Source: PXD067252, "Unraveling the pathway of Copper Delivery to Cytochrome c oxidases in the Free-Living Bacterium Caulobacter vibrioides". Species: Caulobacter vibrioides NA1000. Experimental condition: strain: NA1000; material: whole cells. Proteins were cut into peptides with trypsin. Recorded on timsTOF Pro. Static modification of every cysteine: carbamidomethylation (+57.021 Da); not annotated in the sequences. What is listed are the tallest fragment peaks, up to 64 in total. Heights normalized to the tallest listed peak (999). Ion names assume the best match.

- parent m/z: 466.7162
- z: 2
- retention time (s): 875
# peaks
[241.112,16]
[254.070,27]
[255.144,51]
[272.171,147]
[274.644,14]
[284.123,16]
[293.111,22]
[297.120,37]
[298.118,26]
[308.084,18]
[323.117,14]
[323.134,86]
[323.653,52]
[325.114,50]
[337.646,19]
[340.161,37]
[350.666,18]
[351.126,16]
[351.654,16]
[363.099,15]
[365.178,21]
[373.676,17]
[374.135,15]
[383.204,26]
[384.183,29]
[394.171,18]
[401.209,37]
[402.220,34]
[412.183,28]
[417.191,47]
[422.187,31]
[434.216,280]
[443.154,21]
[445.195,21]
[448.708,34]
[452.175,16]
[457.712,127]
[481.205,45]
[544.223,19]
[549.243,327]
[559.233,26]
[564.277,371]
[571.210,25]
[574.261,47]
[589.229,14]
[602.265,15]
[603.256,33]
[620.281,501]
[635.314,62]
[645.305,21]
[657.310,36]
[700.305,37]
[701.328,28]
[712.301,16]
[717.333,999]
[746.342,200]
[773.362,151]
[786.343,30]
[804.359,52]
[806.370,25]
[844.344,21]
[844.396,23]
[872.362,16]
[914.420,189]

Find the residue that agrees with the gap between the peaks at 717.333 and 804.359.
The interval measures 87.026 and matches serine (S), residue mass 87.032.

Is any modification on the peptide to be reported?
No, there is none to report.

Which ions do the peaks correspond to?
| m/z | ion |
|---|---|
| 284.123 | internal-PAD |
| 384.183 | b4 |
| 394.171 | y7-NH3(2+) |
| 412.183 | internal-PADQ |
| 417.191 | y3-NH3 |
| 434.216 | y3 |
| 457.712 | precursor-H2O(2+) |
| 481.205 | b5-H2O |
| 549.243 | y4 |
| 602.265 | y5-H2O |
| 603.256 | y5-NH3 |
| 620.281 | y5 |
| 700.305 | y6-NH3 |
| 717.333 | y6 |
| 804.359 | y7 |

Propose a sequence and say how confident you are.
QSPADQMR [99%]

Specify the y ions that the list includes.
y3, y4, y5, y6 and y7.

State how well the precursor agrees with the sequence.
The m/z calculates to 466.7164, so the error is -0.3 ppm.